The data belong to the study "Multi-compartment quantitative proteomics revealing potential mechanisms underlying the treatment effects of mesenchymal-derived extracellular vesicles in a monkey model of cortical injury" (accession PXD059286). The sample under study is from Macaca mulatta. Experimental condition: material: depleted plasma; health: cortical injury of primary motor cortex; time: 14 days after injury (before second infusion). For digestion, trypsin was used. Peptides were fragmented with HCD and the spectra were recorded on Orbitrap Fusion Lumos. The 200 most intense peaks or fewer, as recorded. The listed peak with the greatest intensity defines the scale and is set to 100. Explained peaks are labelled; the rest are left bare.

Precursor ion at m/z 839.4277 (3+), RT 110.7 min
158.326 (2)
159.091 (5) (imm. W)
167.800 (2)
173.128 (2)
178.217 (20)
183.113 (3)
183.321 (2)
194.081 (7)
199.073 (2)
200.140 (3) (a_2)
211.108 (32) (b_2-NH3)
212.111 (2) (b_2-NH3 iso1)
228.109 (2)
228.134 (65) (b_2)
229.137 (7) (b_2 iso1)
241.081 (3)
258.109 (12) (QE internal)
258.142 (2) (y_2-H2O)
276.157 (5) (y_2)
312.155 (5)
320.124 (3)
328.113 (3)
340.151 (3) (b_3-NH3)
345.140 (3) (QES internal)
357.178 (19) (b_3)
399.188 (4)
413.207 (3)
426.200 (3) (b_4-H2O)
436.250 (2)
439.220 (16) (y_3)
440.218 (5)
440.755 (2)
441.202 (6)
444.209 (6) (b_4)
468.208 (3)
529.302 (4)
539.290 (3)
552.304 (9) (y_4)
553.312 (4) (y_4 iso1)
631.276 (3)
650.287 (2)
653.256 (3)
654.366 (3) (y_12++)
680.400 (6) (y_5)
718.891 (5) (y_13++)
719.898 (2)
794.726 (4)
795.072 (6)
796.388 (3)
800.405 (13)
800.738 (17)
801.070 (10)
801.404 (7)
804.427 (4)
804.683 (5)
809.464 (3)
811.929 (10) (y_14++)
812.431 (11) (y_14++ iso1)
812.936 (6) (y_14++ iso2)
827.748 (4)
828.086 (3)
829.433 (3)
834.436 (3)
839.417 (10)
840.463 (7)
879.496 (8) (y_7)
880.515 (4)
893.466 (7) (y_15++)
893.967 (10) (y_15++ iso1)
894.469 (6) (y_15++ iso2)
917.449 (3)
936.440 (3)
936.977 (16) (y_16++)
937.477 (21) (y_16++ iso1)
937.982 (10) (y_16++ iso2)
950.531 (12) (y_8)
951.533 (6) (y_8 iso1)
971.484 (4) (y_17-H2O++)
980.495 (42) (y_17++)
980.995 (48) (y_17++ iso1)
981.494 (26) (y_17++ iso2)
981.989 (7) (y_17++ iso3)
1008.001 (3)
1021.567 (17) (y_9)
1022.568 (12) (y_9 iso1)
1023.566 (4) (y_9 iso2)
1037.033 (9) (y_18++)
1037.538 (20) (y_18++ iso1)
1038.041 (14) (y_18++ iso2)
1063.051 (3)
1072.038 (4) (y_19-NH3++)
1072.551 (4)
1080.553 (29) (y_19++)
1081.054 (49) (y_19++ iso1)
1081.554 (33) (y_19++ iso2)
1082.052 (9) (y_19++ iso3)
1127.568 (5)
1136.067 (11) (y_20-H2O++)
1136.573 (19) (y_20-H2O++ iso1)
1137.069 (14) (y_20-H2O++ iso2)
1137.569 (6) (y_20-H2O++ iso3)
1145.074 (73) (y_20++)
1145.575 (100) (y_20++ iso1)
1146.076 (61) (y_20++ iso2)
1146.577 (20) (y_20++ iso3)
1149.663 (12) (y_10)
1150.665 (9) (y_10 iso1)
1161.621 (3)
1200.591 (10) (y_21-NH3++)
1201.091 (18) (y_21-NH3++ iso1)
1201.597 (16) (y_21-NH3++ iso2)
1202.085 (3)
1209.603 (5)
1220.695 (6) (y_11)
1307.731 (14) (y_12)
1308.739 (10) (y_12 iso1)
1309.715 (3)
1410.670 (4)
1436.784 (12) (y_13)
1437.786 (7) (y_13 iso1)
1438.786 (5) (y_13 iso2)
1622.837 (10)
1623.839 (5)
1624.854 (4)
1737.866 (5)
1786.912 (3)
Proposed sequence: VQESLSSYWESAKAAAQKLYEK (prob. 0.99)
Mods: none; Calculated monoisotopic mass: 2515.2595 Da; Share of listed intensity explained: 80%; Bond coverage: 18 of 21; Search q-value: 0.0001; Measured neutral mass: 2515.261 Da; Stretches of unproven order: V1-Q2, A16-Q17, E21-K22